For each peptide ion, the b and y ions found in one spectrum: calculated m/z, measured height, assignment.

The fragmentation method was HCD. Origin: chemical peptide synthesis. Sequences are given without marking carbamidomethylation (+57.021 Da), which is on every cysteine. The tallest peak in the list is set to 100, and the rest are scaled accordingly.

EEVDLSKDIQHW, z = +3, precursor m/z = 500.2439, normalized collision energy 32
205.097, 27 <y(1)>;
259.092, 11 <b(2)>;
342.156, 61 <y(2)>;
413.714, 14 <y(6)++>;
457.230, 45 <y(7)++>;
470.215, 10 <y(3)>;
513.772, 35 <y(8)++>;
571.285, 100 <y(9)++>;
583.299, 16 <y(4)>;
620.820, 43 <y(10)++>;
698.326, 50 <y(5)>;
826.421, 18 <y(6)>;
913.453, 44 <y(7)>;
1026.537, 8 <y(8)>

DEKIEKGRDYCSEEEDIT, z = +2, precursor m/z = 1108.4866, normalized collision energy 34
120.066, 1 <y(1)>;
233.150, 5 <y(2)>;
245.077, 13 <b(2)>;
373.172, 19 <b(3)>;
486.256, 39 <b(4)>;
536.275, 1 <b(9)++>;
606.262, 1 <y(5)>;
615.298, 18 <b(5)>;
617.807, 1 <b(10)++>;
697.822, 5 <b(11)++>;
741.338, 4 <b(12)++>;
743.393, 4 <b(6)>;
800.415, 1 <b(7)>;
805.859, 15 <b(13)++>;
870.381, 41 <b(14)++>;
922.404, 1 <y(15)++>;
934.902, 30 <b(15)++>;
956.516, 4 <b(8)>;
986.452, 2 <y(16)++>;
992.415, 100 <b(16)++>;
1048.958, 27 <b(17)++>;
1050.973, 3 <y(17)++>;
1071.543, 11 <b(9)>;
1234.606, 4 <b(10)>;
1473.580, 3 <y(12)>;
1601.675, 2 <y(13)>

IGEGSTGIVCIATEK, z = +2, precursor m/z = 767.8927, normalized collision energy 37
147.113, 33 <y(1)>;
171.113, 73 <b(2)>;
276.155, 25 <y(2)>;
300.155, 14 <b(3)>;
357.177, 10 <b(4)>;
377.203, 65 <y(3)>;
410.715, 2 <y(7)++>;
448.240, 90 <y(4)>;
545.257, 6 <b(6)>;
561.324, 44 <y(5)>;
602.278, 10 <b(7)>;
721.355, 89 <y(6)>;
814.430, 3 <b(9)>;
820.423, 100 <y(7)>;
933.507, 20 <y(8)>;
974.461, 2 <b(10)>;
990.529, 57 <y(9)>;
1091.577, 29 <y(10)>;
1178.609, 11 <y(11)>;
1235.630, 18 <y(12)>;
1421.694, 9 <y(14)>

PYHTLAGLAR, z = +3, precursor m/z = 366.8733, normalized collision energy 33
175.119, 39 <y(1)>;
180.124, 2 <y(3)++>;
199.595, 8 <b(3)++>;
208.634, 1 <y(4)++>;
246.156, 27 <y(2)>;
250.119, 12 <b(4)++>;
261.123, 1 <b(2)>;
306.661, 1 <b(5)++>;
359.240, 13 <y(3)>;
398.182, 34 <b(3)>;
416.262, 87 <y(4)>;
419.748, 2 <y(8)++>;
487.299, 100 <y(5)>;
499.230, 17 <b(4)>;
600.383, 14 <y(6)>;
612.314, 1 <b(5)>;
701.430, 14 <y(7)>;
740.373, 1 <b(7)>

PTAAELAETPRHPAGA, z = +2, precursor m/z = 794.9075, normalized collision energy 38
199.108, 42 <b(2)>;
218.114, 5 <y(3)>;
270.145, 65 <b(3)>;
315.166, 27 <y(4)>;
341.182, 45 <b(4)>;
452.225, 26 <y(5)>;
470.225, 42 <b(5)>;
560.299, 2 <y(11)++>;
583.309, 10 <b(6)>;
608.326, 7 <y(6)>;
654.346, 3 <b(7)>;
660.339, 2 <y(13)++>;
686.354, 2 <b(13)++>;
705.379, 69 <y(7)>;
783.388, 3 <b(8)>;
806.427, 50 <y(8)>;
935.469, 56 <y(9)>;
1006.506, 100 <y(10)>;
1119.591, 65 <y(11)>;
1137.590, 6 <b(11)>;
1248.633, 37 <y(12)>;
1274.649, 6 <b(12)>;
1319.670, 31 <y(13)>;
1390.707, 24 <y(14)>;
1491.755, 10 <y(15)>

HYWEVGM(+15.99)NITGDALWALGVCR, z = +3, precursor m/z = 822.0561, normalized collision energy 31
175.119, 25 <y(1)>;
301.130, 20 <b(2)>;
335.150, 17 <y(2)>;
434.218, 12 <y(3)>;
460.192, 5 <b(7)++>;
487.209, 4 <b(3)>;
491.239, 98 <y(4)>;
517.213, 14 <b(8)++>;
573.755, 18 <b(9)++>;
604.324, 59 <y(5)>;
624.279, 24 <b(10)++>;
675.361, 90 <y(6)>;
710.304, 6 <b(12)++>;
715.320, 39 <b(5)>;
745.822, 13 <b(13)++>;
772.341, 13 <b(6)>;
861.440, 100 <y(7)>;
895.404, 5 <b(15)++>;
919.377, 22 <b(7)>;
924.958, 14 <y(17)++>;
930.922, 4 <b(16)++>;
974.524, 30 <y(8)>;
1033.420, 26 <b(8)>;
1045.561, 18 <y(9)>;
1146.504, 21 <b(9)>;
1160.588, 5 <y(10)>;
1217.609, 20 <y(11)>;
1318.657, 31 <y(12)>;
1490.637, 6 <b(13)>;
1603.721, 7 <b(14)>

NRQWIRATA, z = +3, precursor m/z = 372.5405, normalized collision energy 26
271.151, 24 <b(2)>;
293.148, 16 <b(4)++>;
399.210, 39 <b(3)>;
418.241, 100 <y(4)>;
427.741, 38 <b(6)++>;
463.259, 32 <b(7)++>;
513.783, 45 <b(8)++>;
531.325, 88 <y(5)>;
585.289, 56 <b(4)>;
717.404, 26 <y(6)>

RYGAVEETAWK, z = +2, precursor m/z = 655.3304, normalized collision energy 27
147.113, 44 <y(1)>;
333.192, 49 <y(2)>;
403.196, 2 <b(7)++>;
404.229, 11 <y(3)>;
453.719, 6 <b(8)++>;
489.238, 1 <b(9)++>;
505.277, 14 <y(4)>;
547.299, 6 <b(5)>;
582.278, 8 <b(10)++>;
634.320, 10 <y(5)>;
676.341, 12 <b(6)>;
763.362, 3 <y(6)>;
805.384, 23 <b(7)>;
906.432, 17 <b(8)>;
977.469, 100 <b(9)>;
990.489, 3 <y(9)>;
1153.552, 4 <y(10)>;
1163.548, 46 <b(10)>